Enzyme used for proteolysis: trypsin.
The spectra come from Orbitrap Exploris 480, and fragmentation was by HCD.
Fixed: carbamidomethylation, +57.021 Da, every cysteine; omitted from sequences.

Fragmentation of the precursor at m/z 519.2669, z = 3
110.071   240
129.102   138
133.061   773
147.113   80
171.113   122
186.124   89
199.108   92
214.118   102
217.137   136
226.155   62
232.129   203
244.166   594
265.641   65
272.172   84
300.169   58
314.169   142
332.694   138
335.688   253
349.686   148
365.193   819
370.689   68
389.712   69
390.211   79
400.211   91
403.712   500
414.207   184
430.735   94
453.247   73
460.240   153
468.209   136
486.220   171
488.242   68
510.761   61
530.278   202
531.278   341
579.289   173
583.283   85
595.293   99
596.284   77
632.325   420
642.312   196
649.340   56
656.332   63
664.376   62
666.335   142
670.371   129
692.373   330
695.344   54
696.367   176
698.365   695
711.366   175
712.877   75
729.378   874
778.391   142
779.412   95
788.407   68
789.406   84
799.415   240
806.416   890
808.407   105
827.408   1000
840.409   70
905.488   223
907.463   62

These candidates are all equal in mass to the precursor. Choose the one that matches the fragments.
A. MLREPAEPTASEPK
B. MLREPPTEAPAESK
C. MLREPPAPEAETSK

Selected: A, MLREPAEPTASEPK. Match counts for b and y ions: 16 for A, 7 for B and 6 for C.

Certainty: very high
What each peak is: b7+ 827.408, y7+ 729.378, y7++ 365.193, b6+ 698.365, y2+ 244.166, y6+ 632.325, y5+ 531.278, a7+ 799.415, b4+ 530.278, b7++ 414.207, y7-H2O+ 711.366, int(PTASE) 486.220, y4+ 460.240, b6++ 349.686, b5++ 314.169, precursor++ 778.391, y1-H2O+ 129.102, a2+ 217.137, a6+ 670.371, int(PT-CO) 171.113, int(PT) 199.108, b11-H2O++ 583.283, y1+ 147.113, y13++ 712.877, y8-H2O+ 840.409, b4++ 265.641, y12++ 656.332, y2-H2O+ 226.155
Another precursor seems to contribute: HQALQAEIAGHEPR (3+, m/z 519.60): y2+ 272.172, y5+ 595.293, b6+ 649.340, y6+ 666.335, y7+ 779.412